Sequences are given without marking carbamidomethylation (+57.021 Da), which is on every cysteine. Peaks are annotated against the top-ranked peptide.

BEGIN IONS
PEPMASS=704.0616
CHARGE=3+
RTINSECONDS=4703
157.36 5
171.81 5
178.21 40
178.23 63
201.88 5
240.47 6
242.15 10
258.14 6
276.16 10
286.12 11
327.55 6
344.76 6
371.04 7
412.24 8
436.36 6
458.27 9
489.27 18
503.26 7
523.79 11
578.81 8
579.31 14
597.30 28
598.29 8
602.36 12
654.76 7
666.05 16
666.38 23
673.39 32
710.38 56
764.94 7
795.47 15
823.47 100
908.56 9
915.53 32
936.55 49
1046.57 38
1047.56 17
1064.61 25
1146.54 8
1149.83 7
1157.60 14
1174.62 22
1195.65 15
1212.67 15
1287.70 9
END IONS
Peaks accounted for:
276.16,y2 +EK
489.27,y4 +NV
602.36,y5 +L
673.39,y6 +A
915.53,y7 +K(+114.04)
458.27,y7^2
1046.57,y8 +M
523.79,y8^2
1174.62,y9 +Q
1287.70,y10 +L
597.30,b5
710.38,b6 +L
823.47,b7 +I
412.24,b7^2
936.55,b8 +L
1064.61,b9 +Q
1195.65,b10 +M
258.14,y2-H2O
1157.60,y9-NH3
578.81,y9-H2O^2
579.31,y9-NH3^2
795.47,a7
908.56,a8
242.15,LQ internal
Candidate sequences:
1. RPVEDLILQMK(+114.04)ALNVEK [99%]
Mods: a diglycine remnant of ubiquitin on K11; Formula: C92H160N26O28S; Monoisotopic mass: 2109.1616 Da; Explained intensity: 67%; Backbone bonds with an ion: 10 of 16; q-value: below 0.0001; Protein match: Probable ATP-dependent RNA helicase DHX37 (DHX37, Q8IY37); Residues: 703-719; Organism: Homo sapiens; Measured neutral mass: 2109.163 Da; Residues the ladder does not order: R1-D5, N14-V15, E16-K17

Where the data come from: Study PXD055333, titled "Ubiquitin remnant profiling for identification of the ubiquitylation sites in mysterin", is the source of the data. The analysed material came from Homo sapiens. Peptides were generated by digestion with trypsin. Mass spectrometer Orbitrap Fusion Lumos, fragmentation HCD.